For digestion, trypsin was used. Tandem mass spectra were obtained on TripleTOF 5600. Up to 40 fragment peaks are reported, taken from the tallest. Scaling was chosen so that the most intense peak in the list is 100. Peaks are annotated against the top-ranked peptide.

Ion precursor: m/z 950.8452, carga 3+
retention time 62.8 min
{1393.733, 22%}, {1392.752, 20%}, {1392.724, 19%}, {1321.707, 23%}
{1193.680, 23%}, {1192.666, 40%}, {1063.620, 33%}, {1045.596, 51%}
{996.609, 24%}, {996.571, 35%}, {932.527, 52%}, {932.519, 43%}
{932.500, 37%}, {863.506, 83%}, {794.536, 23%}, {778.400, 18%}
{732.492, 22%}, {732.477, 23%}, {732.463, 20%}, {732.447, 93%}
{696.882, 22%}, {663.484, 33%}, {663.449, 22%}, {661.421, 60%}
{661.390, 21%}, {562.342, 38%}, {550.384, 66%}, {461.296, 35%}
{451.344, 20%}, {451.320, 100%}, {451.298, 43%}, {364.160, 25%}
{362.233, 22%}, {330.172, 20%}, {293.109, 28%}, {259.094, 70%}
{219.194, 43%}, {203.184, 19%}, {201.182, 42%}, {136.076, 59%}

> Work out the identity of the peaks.
| m/z | ion |
|---|---|
| 451.320 | y(1)+ |
| 550.384 | y(2)+ |
| 996.571 | y(6)+ |
| 362.233 | b(1)+ |
| 461.296 | b(2)+ |
| 562.342 | b(3)+ |
| 661.421 | b(4)+ |
| 732.463 | b(5)+ |
| 863.506 | b(6)+ |
| 1063.620 | b(8)+ |
| 1192.666 | b(9)+ |
| 1321.707 | b(10)+ |
| 1392.724 | b(11)+ |
| 932.519 | b(7)-H2O+ |
| 1045.596 | b(8)-H2O+ |
| 259.094 | EE internal |
| 136.076 | immonium Y |
| 1193.680 | b(9)+ isotope |
| 1393.733 | b(11)+ isotope |

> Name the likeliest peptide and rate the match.
[+304.2054]-GVTVAMSLEEAYEAVDSMLVK[+304.2054], 99%

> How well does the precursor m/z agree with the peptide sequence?
The theoretical value, m/z 950.8411, yields a relative error of +4.3 ppm.

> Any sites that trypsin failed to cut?
Missed cleavages: none.

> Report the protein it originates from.
Phosphoribosylamine--glycine ligase (Ahy_A02g005670, A0A445E7J0), residues 246 to 266 (shared; other genes: 1).